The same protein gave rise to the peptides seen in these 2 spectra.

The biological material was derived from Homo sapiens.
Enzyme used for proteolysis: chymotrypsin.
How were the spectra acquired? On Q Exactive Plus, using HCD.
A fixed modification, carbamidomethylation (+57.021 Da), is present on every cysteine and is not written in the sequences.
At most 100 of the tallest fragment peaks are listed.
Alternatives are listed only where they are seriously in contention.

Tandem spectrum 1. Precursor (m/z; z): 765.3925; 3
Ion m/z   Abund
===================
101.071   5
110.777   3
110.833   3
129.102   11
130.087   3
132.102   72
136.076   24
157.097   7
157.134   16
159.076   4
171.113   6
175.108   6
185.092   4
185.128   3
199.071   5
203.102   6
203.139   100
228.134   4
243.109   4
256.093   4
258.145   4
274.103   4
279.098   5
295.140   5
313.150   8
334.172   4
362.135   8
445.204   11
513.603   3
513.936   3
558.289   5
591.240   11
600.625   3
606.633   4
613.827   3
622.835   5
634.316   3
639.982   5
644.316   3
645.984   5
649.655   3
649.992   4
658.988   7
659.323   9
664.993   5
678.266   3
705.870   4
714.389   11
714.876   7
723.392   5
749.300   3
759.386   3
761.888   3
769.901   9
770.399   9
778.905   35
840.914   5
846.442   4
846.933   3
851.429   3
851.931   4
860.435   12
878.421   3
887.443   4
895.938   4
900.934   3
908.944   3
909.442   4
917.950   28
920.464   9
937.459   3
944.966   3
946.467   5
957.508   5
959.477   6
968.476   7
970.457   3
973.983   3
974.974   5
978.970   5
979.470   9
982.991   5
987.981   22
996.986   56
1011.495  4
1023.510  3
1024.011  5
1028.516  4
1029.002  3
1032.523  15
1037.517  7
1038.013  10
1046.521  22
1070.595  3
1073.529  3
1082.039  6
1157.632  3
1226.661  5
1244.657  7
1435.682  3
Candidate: TTNQIRKDLSSPSQYDTGVAL
ID confidence: almost certain, 99%
Runners-up: none
Peak annotations:
203.139,y2
132.102,y1
996.986,b18++
778.905,b14++
917.950,b16++
136.076,imm. Y
1046.521,b19++
987.981,b18-H2O++
860.435,b15++
129.102,internal-GV-CO
445.204,b4
591.240,internal-PSQYD
714.389,b6
1038.013,b19-NH3++
770.399,b14-NH3++
769.901,b14-H2O++
313.150,internal-PSQ
1037.517,b19-H2O++
968.476,b17++
157.097,internal-GV
1244.657,b11
714.876,b13++
203.102,b2
1082.039,b20++
959.477,b17-H2O++
171.113,internal-VA
175.108,a2
101.071,imm. Q
622.835,b11++
558.289,b5
295.140,internal-PSQ-H2O
957.508,b8
279.098,internal-YD
851.931,b15-NH3++
159.076,internal-TG
909.442,b16-NH3++
185.092,b2-H2O
258.145,internal-TGV
243.109,internal-NQ
256.093,internal-DTG-H2O
228.134,internal-GVA
274.103,internal-DTG
705.870,b13-H2O++
1157.632,b10
185.128,y2-H2O
1073.529,b20-NH3++
908.944,b16-H2O++
1070.595,b9
759.386,parent-H2O+++
851.429,b15-H2O++
613.827,b11-H2O++

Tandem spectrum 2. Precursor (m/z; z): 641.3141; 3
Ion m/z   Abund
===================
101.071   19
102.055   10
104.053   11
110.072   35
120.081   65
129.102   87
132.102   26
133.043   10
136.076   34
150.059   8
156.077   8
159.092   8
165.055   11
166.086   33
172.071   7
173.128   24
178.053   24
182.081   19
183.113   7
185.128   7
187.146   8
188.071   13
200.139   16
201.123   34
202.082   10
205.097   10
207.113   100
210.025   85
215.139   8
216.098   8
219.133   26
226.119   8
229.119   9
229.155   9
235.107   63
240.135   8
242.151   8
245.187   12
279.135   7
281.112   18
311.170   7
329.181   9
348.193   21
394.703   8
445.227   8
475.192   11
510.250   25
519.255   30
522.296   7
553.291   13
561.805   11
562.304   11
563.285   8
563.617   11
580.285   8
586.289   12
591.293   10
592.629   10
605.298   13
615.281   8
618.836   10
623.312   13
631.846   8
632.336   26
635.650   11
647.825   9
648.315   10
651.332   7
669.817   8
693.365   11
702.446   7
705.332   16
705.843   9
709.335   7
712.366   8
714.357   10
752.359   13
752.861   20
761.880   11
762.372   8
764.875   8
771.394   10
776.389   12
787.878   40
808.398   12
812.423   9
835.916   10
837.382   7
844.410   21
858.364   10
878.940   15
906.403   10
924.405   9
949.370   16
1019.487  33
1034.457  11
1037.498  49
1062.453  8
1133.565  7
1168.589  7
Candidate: SFIAKNDEGATHEKLDF
ID confidence: almost certain, 99%
Runners-up: none
Peak annotations:
207.113,a2
120.081,imm. F
235.107,b2
787.878,y14++
110.072,imm. H
166.086,y1
844.410,y15++
348.193,b3
752.861,y13++ isotope
281.112,y2
878.940,b16++
752.359,y13++
776.389,b7
563.617,y15+++ isotope
635.650,parent-NH3+++
102.055,imm. E
835.916,y15-NH3++
812.423,b15-H2O++
764.875,b14++
563.285,y15+++
394.703,y6++
445.227,y7++
522.296,y4
651.332,y5

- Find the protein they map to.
  AP-3 complex subunit delta-1 (AP3D1, O14617).

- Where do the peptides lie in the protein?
  TTNQIRKDLSSPSQYDTGVAL (112-132), SFIAKNDEGATHEKLDF (1022-1038).

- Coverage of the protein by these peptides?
  3% coverage, from 38 of 1153 residues.